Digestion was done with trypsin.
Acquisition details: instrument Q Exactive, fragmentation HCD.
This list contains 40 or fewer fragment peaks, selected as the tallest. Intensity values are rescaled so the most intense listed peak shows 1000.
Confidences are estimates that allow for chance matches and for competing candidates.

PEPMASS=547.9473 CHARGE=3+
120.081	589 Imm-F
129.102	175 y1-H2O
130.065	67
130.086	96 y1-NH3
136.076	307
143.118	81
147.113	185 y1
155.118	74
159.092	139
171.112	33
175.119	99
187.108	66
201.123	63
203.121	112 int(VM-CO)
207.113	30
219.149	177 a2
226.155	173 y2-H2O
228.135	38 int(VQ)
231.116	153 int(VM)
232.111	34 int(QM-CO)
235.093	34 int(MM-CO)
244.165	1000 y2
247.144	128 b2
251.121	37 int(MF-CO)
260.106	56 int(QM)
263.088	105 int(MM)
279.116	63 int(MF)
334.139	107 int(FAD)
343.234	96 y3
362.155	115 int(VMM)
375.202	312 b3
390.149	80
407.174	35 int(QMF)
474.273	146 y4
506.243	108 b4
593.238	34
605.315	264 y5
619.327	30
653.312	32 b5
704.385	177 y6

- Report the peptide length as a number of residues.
  The peptide has 14 residues.

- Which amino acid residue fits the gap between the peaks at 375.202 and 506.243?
  The distance between the peaks is 131.041, which fits the residue mass of methionine (M), 131.040.

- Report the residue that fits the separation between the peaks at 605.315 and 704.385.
  The match is valine (V): gap 99.070, residue mass 99.068.

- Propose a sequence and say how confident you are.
  FVQMFADVVMMVPK
Estimated confidence: 0.99
Could also be: none found

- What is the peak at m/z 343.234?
  Identity of m/z 343.234: y3 - the last 3 residues (VPK), charge 1+.

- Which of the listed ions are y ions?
  y1, y2, y3, y4, y5 and y6.